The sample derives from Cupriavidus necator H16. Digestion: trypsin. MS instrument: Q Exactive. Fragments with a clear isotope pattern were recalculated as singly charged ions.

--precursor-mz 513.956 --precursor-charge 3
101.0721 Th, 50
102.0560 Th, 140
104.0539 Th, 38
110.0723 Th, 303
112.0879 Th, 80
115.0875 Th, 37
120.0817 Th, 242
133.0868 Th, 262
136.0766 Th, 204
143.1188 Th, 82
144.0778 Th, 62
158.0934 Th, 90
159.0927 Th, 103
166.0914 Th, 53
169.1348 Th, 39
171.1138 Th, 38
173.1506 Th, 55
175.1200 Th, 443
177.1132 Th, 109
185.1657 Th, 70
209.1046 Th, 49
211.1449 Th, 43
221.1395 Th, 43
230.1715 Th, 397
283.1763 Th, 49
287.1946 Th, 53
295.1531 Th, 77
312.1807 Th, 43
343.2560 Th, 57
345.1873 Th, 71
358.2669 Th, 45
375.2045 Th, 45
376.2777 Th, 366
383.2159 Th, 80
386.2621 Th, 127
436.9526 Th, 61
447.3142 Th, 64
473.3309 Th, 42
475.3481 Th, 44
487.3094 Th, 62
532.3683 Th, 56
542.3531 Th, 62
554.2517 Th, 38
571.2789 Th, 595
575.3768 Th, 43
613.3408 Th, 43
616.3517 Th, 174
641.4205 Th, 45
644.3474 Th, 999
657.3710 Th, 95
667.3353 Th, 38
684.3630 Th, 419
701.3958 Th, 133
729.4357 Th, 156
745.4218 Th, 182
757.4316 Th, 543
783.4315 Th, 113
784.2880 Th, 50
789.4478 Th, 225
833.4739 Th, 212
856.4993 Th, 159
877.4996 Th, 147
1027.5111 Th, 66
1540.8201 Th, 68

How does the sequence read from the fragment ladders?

Precursor m/z = 513.956, charge = 3+, neutral mass = 1538.846 Da.

y series, C-terminal end first, starting from the mass of water plus a proton (19.018):
y1 175.1200: +156.1022 = R
y2 312.1807: +137.0607 = H
y3 383.2159: +71.0352 = A
y5 571.2789: +188.0630 = a gap consistent with G + M, or S + T
y6 684.3630: +113.0841 = L/I
y7 783.4315: +99.0685 = V
Delta mass, final y ion to intact peptide (MH+): 756.42 = a gap, left open

b fragments, read from the N-terminus, starting with one proton (1.007):
b1 287.1946: +286.1873 = G with the terminal +229.16
b2 386.2621: +99.0675 = V
b4 644.3474: +258.0853 = possibly E + E
b5 757.4316: +113.0842 = L/I
b6 856.4993: +99.0677 = V

Combined: (tmt)-GV(258.0853 Da)LVL(188.0630 Da)AHR. These steps give only the mass of each gap. Read L as L or I.

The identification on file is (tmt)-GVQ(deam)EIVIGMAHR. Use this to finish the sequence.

Q(deam)E weighs 258.085, for the gap of 258.0853.
GM weighs 188.062, for the gap of 188.0630.
Peptide mass: 1538.844 Da (calculated).

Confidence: 98%
Peak assignments:
imm E: 102.0560
imm M: 104.0539
imm H: 110.0723
imm R-NH3: 112.0879
int. IG-CO: 143.1188
y1-NH3: 158.0934
int. IG: 171.1138
y1: 175.1200
int. AH: 209.1046
cleaved tag: 230.1715
b1: 287.1946
y2-NH3: 295.1531
y2: 312.1807
a2: 358.2669
y3: 383.2159
b2: 386.2621
a3: 487.3094
y5-NH3: 554.2517
y5: 571.2789
a4: 616.3517
b4: 644.3474
y6-NH3: 667.3353
y6: 684.3630
a5: 729.4357
b5: 757.4316
y7: 783.4315
b6: 856.4993